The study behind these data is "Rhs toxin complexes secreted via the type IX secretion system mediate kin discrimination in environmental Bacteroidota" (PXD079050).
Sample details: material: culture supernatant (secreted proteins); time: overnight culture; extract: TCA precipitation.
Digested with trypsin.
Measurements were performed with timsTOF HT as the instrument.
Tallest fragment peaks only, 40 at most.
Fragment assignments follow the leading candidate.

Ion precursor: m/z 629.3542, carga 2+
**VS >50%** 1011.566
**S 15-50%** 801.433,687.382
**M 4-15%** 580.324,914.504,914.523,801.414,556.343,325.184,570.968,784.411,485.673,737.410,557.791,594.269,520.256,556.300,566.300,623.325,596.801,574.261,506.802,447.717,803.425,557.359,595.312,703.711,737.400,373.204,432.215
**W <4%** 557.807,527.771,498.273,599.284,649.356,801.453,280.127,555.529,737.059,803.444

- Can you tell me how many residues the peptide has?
  It contains 11 residues.

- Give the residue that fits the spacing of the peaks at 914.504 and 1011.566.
  Measured gap 97.062 versus residue mass 97.053: a match to proline (P).

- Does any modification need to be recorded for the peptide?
  None to report.

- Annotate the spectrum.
  556.343 [y5], 687.382 [y6], 801.433 [y7], 914.504 [y8], 1011.566 [y9], 784.411 [y7-NH3], 325.184 [internal-PIN]

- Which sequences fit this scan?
  VFPINMPALQK
Confidence: 0.99
Other candidates: nothing close